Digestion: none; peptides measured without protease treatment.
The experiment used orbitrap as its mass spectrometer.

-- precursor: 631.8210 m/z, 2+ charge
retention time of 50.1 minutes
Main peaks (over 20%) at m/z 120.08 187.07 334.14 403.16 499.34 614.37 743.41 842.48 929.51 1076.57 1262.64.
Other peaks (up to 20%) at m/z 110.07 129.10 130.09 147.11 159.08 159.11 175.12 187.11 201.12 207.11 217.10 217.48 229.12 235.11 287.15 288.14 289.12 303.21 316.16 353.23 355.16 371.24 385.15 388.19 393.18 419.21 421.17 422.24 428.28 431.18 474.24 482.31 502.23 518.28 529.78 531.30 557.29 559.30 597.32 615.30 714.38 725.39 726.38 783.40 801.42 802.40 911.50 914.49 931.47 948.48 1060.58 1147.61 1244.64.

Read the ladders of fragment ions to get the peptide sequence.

Precursor m/z 631.8210, charge 2+, neutral mass 1261.627 Da.

Take water plus a proton (19.018) as the start and read the y series from the C-terminus:
y1 147.11: +128.09 = K
y2 303.21: +156.10 = R
y4 499.34: +196.13 = maybe P + V; order not shown
y5 614.37: +115.03 = D
y6 743.41: +129.04 = E
y7 842.48: +99.07 = V
y8 929.51: +87.03 = S
y9 1076.57: +147.06 = F
y10 1147.61: +71.04 = A
Going from the last y ion to the whole peptide (MH+): 115.02 = D

b ions, from the N-terminus, starting at a proton (1.007):
b ion 187.07: +186.06 = maybe W, or A + D, or E + G; order not shown
b ion 334.14: +147.07 = F
b ion 421.17: +87.03 = S

That gives DAFSVED(196.13 Da)RK; these steps do not settle the rest.

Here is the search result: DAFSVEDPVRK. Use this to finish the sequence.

PV weighs 196.121, for the gap of 196.13.
Peptide mass: 1261.630 Da (calculated).

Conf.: 99%
Assigned peaks: 929.51 (y8), 499.34 (y4), 120.08 (F immonium), 1262.64 (parent), 743.41 (y6), 1076.57 (y9), 842.48 (y7), 403.16 (b4-H2O), 187.07 (b2), 614.37 (y5), 334.14 (b3), 159.08 (a2), 421.17 (b4), 235.11 (internal FS), 502.23 (b5-H2O), 159.11 (internal SV-CO), 187.11 (internal SV), 911.50 (y8-H2O), 1147.61 (y10), 147.11 (y1), 129.10 (y1-H2O), 725.39 (y6-H2O), 207.11 (internal FS-CO), 217.10 (internal FS-H2O), 303.21 (y2), 529.78 (y9-H2O²⁺), 201.12 (internal VE-CO), 482.31 (y4-NH3), 431.18 (internal SVED), 726.38 (y6-NH3), 130.09 (y1-NH3), 353.23 (internal PVR), 229.12 (internal VE), 393.18 (a4)